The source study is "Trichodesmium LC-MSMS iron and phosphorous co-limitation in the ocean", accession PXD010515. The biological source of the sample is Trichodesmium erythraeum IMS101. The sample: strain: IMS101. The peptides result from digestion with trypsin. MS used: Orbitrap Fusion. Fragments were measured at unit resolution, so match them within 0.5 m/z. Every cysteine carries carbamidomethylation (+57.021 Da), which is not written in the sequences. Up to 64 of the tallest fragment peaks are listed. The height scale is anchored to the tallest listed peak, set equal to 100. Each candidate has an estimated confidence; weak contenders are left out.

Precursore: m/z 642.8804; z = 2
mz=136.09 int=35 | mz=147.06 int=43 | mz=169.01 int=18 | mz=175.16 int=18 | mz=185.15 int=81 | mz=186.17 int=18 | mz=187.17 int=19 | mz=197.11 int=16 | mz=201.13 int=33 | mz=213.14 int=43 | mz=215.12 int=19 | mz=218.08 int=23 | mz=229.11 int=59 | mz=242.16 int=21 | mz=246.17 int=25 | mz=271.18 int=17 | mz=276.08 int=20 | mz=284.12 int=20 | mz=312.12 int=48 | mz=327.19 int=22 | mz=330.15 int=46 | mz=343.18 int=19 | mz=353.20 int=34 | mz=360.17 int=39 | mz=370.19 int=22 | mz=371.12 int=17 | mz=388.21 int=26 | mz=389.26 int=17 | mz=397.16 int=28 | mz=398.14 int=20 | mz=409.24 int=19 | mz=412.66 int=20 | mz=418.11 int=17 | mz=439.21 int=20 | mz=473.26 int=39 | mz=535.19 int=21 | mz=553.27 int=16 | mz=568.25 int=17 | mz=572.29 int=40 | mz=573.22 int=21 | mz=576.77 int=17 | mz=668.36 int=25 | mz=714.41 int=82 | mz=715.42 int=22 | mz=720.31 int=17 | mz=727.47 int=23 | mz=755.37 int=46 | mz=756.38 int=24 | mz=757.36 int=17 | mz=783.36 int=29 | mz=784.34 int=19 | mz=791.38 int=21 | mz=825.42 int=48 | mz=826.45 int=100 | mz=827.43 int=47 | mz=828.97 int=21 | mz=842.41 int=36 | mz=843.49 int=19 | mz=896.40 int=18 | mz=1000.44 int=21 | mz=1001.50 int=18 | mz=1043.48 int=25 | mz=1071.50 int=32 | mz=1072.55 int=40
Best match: LDTLQAAVLNVK
Probability: 0.99
Formula: C57H101N15O18 | Monoisotopic mass: 1283.7449 Da | Error: +1.0 ppm | Explained intensity: 30% | Cleavages seen: 9 of 11 | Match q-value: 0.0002 | Protein: DegT/DnrJ/EryC1/StrS aminotransferase (Tery_2694, Q111E1) | Organism: Trichodesmium erythraeum
Fragment ions:
mz=136.09 int=35 <?> | mz=147.06 int=43 <y1> | mz=169.01 int=18 <?> | mz=175.16 int=18 <?> | mz=185.15 int=81 <?> | mz=186.17 int=18 <?> | mz=187.17 int=19 <?> | mz=197.11 int=16 <?> | mz=201.13 int=33 <a2> | mz=213.14 int=43 <?> | mz=215.12 int=19 <?> | mz=218.08 int=23 <?> | mz=229.11 int=59 <b2> | mz=242.16 int=21 <?> | mz=246.17 int=25 <y2> | mz=271.18 int=17 <?> | mz=276.08 int=20 <?> | mz=284.12 int=20 <?> | mz=312.12 int=48 <b3-H2O> | mz=327.19 int=22 <?> | mz=330.15 int=46 <b3> | mz=343.18 int=19 <y3-NH3> | mz=353.20 int=34 <?> | mz=360.17 int=39 <y3> | mz=370.19 int=22 <?> | mz=371.12 int=17 <?> | mz=388.21 int=26 <?> | mz=389.26 int=17 <?> | mz=397.16 int=28 <?> | mz=398.14 int=20 <?> | mz=409.24 int=19 <?> | mz=412.66 int=20 <?> | mz=418.11 int=17 <?> | mz=439.21 int=20 <?> | mz=473.26 int=39 <y4> | mz=535.19 int=21 <?> | mz=553.27 int=16 <b5-H2O> | mz=568.25 int=17 <?> | mz=572.29 int=40 <y5> | mz=573.22 int=21 <?> | mz=576.77 int=17 <?> | mz=668.36 int=25 <?> | mz=714.41 int=82 <y7> | mz=715.42 int=22 <y7 isotope> | mz=720.31 int=17 <?> | mz=727.47 int=23 <?> | mz=755.37 int=46 <?> | mz=756.38 int=24 <?> | mz=757.36 int=17 <?> | mz=783.36 int=29 <?> | mz=784.34 int=19 <?> | mz=791.38 int=21 <?> | mz=825.42 int=48 <?> | mz=826.45 int=100 <?> | mz=827.43 int=47 <?> | mz=828.97 int=21 <?> | mz=842.41 int=36 <y8> | mz=843.49 int=19 <y8 isotope> | mz=896.40 int=18 <?> | mz=1000.44 int=21 <?> | mz=1001.50 int=18 <?> | mz=1043.48 int=25 <?> | mz=1071.50 int=32 <?> | mz=1072.55 int=40 <?>